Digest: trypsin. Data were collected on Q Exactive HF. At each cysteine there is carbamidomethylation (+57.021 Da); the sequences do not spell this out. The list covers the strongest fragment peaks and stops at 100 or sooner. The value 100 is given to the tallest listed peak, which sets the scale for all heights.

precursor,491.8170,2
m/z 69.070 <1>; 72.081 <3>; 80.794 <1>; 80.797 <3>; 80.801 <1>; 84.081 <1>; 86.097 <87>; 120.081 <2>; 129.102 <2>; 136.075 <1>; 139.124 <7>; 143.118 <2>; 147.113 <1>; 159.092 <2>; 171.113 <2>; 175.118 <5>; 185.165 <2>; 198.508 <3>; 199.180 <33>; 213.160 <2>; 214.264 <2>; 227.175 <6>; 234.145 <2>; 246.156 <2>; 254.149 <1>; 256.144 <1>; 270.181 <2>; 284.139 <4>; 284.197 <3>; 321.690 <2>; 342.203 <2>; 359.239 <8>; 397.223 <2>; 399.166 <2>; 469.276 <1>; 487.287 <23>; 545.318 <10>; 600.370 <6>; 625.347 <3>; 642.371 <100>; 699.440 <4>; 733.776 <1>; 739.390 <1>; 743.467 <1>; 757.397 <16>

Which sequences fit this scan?
LGIVIPGVSK - near certain, 99%

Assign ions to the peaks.
147.113,y1
234.145,y2
487.287,y5
600.370,y6
699.440,y7
171.113,b2
284.197,b3
129.102,y1-H2O
469.276,y5-H2O
143.118,a2
254.149,PGV internal
270.181,GIV internal
72.081,imm(V)
84.081,imm(K-NH3)
86.097,imm(L/I)
Looks chimeric with: LIDPWIAR (2+), giving y1 175.118, b2 227.175, y2 246.156, b3 342.203, y3 359.239, y4 545.318, y5 642.371, y6 757.397